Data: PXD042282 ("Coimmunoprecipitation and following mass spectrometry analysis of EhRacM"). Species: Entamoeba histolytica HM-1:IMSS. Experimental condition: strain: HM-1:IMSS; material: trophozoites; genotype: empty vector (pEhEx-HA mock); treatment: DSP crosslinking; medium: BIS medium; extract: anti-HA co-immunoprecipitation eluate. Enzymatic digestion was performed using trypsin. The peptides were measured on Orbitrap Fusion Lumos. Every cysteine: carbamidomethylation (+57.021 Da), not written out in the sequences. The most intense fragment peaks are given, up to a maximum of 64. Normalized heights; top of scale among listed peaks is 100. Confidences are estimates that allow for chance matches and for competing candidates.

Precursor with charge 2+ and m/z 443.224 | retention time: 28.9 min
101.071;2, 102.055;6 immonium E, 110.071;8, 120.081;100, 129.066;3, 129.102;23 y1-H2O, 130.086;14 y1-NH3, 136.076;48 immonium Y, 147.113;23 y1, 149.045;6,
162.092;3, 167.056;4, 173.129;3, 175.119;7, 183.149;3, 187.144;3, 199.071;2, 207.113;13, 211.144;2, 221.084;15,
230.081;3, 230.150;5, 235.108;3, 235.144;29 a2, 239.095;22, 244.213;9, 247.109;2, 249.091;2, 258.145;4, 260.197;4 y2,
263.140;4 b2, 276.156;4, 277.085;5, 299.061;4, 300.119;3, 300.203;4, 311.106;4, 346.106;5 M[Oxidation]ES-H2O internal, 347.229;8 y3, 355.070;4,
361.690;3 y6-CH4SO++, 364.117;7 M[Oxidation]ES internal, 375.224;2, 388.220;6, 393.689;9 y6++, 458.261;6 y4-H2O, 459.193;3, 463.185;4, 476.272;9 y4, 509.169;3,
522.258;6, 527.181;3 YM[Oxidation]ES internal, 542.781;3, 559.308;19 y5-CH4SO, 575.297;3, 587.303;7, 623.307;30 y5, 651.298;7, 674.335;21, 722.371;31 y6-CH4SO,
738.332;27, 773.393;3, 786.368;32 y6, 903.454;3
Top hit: VYM[Oxidation]ESIK
Confidence: 99%
PTMs: oxidation on M3
Elemental formula: C39H64N8O13S
Backbone bonds with an ion: 6 of 6
Protein match: Uncharacterized protein (EHI_020080, C4MAN1)
Protein positions: 234-240
Organism: Entamoeba histolytica
Residues the ladder does not order: none
Likely co-fragmented peptide: FSEM[Oxidation]VEK [z=2] - b2 235.108, y2 276.156, y3 375.224, y4 522.258, y5 651.298, y6 738.332